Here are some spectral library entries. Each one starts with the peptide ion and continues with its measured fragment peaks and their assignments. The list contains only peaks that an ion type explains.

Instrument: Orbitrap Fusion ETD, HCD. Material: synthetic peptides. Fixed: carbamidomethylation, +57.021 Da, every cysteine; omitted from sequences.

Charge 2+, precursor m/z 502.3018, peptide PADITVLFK
120.082 ; intensité 31 "immonium F" / 129.103 ; intensité 29 "y1-H2O" / 130.087 ; intensité 20 "y1-NH3" / 141.103 ; intensité 81 "a2" / 147.114 ; intensité 42 "y1" / 169.098 ; intensité 48 "b2" / 173.130 ; intensité 7 "int(TV-CO)" / 201.124 ; intensité 15 "int(TV)" / 229.120 ; intensité 4 "int(DI)" / 276.173 ; intensité 9 "y2-H2O" /
284.126 ; intensité 72 "b3" / 294.183 ; intensité 60 "y2" / 296.198 ; intensité 7 "int(ITV-H2O)" / 312.158 ; intensité 11 "int(DIT-H2O)" / 314.211 ; intensité 13 "int(ITV)" / 330.167 ; intensité 11 "int(DIT)" / 369.218 ; intensité 18 "a4" / 397.211 ; intensité 19 "b4" / 401.203 ; intensité 8 "int(ADIT)" / 407.268 ; intensité 42 "y3" /
429.237 ; intensité 19 "int(DITV)" / 480.247 ; intensité 16 "b5-H2O" / 498.256 ; intensité 12 "b5" / 506.337 ; intensité 16 "y4" / 579.319 ; intensité 25 "b6-H2O" / 597.328 ; intensité 18 "b6" / 607.385 ; intensité 34 "y5" / 692.405 ; intensité 6 "b7-H2O" / 710.413 ; intensité 8 "b7" / 720.469 ; intensité 24 "y6" /
835.498 ; intensité 82 "y7" / 906.536 ; intensité 100 "y8"
Posterior probability: 90%

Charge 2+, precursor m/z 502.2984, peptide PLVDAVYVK
129.103 ; intensité 39 "y1-H2O" / 130.087 ; intensité 18 "y1-NH3" / 136.076 ; intensité 19 "immonium Y" / 143.118 ; intensité 8 "int(AV-CO)" / 147.114 ; intensité 37 "y1" / 171.114 ; intensité 10 "int(AV)" / 183.150 ; intensité 100 "a2" / 211.146 ; intensité 63 "b2" / 246.183 ; intensité 17 "y2" / 286.141 ; intensité 15 "int(VDA)" /
310.213 ; intensité 10 "b3" / 385.210 ; intensité 10 "int(VDAV)" / 399.227 ; intensité 5 "int(LVDA)" / 409.245 ; intensité 27 "y3" / 425.244 ; intensité 9 "b4" / 449.206 ; intensité 14 "int(DAVY)" / 496.279 ; intensité 10 "b5" / 579.355 ; intensité 17 "y5" / 595.343 ; intensité 8 "b6" / 694.379 ; intensité 33 "y6" /
793.450 ; intensité 91 "y7" / 906.537 ; intensité 42 "y8" / 907.529 ; intensité 10 "y8 isotope"
Posterior probability: 99%